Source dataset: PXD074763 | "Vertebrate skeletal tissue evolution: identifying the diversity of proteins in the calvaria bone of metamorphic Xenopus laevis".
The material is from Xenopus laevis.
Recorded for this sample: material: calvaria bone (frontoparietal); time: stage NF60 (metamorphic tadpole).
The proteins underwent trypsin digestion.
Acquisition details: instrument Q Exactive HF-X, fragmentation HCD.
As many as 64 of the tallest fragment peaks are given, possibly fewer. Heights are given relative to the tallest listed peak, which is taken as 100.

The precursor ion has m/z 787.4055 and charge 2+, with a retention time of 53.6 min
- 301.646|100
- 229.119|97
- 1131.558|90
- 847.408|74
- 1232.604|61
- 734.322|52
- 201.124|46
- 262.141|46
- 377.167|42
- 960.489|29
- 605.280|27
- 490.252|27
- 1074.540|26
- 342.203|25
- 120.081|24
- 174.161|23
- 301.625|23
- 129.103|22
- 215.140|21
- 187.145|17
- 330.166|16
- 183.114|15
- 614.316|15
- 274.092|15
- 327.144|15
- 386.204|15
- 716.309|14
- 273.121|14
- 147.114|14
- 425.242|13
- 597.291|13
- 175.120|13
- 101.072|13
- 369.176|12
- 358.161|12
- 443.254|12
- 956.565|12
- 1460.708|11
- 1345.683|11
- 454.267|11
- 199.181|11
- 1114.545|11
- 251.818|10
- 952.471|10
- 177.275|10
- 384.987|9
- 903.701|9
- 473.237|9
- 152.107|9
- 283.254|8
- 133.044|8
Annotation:
147.114 y1
262.141 y2
377.167 y3
490.252 y4
605.280 y5
734.322 y6
847.408 y7
960.489 y8
1074.540 y9
1131.558 y10
1232.604 y11
1345.683 y12
1460.708 y13
229.119 b2
342.203 b3
443.254 b4
614.316 b6
129.103 y1-H2O
716.309 y6-H2O
425.242 b4-H2O
597.291 b6-NH3
201.124 a2
187.145 internal-LT-CO
215.140 internal-LT
273.121 internal-TGN
330.166 internal-DLT
358.161 internal-IED
386.204 internal-LTGN
Peptide candidates:
1) IDLTGNLIEDIDDK [99%]
Molecular formula: C67H112N16O27 | Calculated monoisotopic mass: 1572.7883 Da | Error: +5.2 ppm | Explained intensity: 70% | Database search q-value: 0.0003 | Order not shown by the fragments: none